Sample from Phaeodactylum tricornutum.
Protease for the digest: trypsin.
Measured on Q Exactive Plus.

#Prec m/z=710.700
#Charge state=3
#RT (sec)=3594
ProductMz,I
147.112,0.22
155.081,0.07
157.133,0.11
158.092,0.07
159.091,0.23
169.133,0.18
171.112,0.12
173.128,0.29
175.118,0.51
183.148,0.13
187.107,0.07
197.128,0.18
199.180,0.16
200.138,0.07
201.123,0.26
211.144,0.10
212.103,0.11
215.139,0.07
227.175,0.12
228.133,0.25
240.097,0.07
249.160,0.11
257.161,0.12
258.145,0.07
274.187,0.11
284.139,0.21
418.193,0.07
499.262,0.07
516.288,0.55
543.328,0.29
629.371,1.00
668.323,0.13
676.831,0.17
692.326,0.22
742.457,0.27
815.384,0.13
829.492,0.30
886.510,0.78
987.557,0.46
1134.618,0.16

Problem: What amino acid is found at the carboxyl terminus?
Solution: Arginine, written R.

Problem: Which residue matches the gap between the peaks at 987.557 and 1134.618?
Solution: Subtraction gives 147.061, which matches the residue mass of phenylalanine (F) (147.068).

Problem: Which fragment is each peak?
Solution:
- 175.118: y1 +R
- 274.187: y2 +V
- 516.288: y4 +NQ
- 629.371: y5 +I
- 742.457: y6 +I
- 829.492: y7 +S
- 886.510: y8 +G
- 987.557: y9 +T
- 1134.618: y10 +F
- 201.123: b2 +IS
- 158.092: y1-NH3
- 257.161: y2-NH3
- 499.262: y4-NH3
- 815.384: b10-H2O
- 173.128: a2
- 187.107: internal VS
- 199.180: internal II-CO
- 200.138: internal IN-CO
- 227.175: internal II
- 228.133: internal IN
- 258.145: internal GSI

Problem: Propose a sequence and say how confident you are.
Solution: ISSSGVSGASYFTGSIINQVR (secure)

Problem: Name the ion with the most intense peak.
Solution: m/z 629.371 represents y5, namely the last 5 residues (INQVR), charge 1+.

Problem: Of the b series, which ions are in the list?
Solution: b2.

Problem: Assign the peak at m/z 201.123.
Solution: The peak at m/z 201.123 is b2: the first 2 residues (IS), charge 1+.

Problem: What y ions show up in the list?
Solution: y1, y2, y4, y5, y6, y7, y8, y9 and y10.